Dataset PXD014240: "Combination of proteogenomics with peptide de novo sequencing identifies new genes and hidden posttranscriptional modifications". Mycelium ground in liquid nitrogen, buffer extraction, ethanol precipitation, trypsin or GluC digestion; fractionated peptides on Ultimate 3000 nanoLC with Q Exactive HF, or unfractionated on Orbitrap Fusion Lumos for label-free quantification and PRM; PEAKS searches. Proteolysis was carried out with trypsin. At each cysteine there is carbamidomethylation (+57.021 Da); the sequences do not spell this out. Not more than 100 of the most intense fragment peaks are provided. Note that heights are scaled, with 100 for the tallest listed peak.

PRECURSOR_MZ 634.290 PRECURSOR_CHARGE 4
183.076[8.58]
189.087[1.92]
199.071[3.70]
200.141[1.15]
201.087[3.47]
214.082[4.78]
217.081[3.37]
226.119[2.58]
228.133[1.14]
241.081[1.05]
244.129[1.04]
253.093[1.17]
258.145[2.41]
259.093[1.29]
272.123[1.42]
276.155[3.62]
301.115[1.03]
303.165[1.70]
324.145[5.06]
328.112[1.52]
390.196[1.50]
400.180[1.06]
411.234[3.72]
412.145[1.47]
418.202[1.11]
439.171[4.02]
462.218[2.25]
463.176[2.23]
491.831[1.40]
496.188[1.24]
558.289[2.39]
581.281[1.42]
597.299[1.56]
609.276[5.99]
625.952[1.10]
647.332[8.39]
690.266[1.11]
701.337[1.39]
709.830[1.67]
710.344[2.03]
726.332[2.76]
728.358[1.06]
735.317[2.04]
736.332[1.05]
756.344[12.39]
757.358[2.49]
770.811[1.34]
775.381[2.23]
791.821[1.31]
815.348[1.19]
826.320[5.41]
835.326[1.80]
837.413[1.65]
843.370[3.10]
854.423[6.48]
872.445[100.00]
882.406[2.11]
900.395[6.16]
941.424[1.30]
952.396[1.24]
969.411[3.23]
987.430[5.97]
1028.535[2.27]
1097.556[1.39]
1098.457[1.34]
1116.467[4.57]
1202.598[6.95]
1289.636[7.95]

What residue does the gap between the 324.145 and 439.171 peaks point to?
The gap comes to 115.026. The residue that fits is aspartate (D), residue mass 115.027.

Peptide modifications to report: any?
The answer is no.

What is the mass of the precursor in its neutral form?
The calculation (m/z − 1.00728) × 4 returns 2533.131 Da.

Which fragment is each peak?
276.16 [y2 +EK] | 462.22 [y4 +GE] | 647.33 [y6 +GK] | 872.45 [y8 +PQ] | 1028.54 [y10 +GV] | 558.29 [y11++ +S] | 1202.60 [y12 +S] | 1289.64 [y13 +S] | 324.15 [b2 +WH] | 439.17 [b3 +D] | 609.28 [b5 +LG] | 756.34 [b6 +F] | 843.37 [b7 +S] | 900.40 [b8 +G] | 987.43 [b9 +S] | 1116.47 [b10 +E] | 258.15 [y2-H2O] | 1097.56 [y11-H2O] | 969.41 [b9-H2O] | 1098.46 [b10-H2O] | 581.28 [a5] | 189.09 [int. SE-CO] | 199.07 [int. SE-H2O] | 217.08 [int. SE] | 226.12 [int. PQ] | 241.08 [int. EE-H2O] | 244.13 [int. SGV] | 253.09 [int. HD] | 259.09 [int. EE] | 411.23 [int. PQGK] | 597.30 [int. PQGKGE]

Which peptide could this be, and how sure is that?
WHDLGFSGSEESSSGVPQGKGEEK
Chance of being right: 98%
Runners-up: none in contention

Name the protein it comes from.
Uncharacterized protein (SMACR_08951, A0A8S8ZRW8), residues 482 to 505.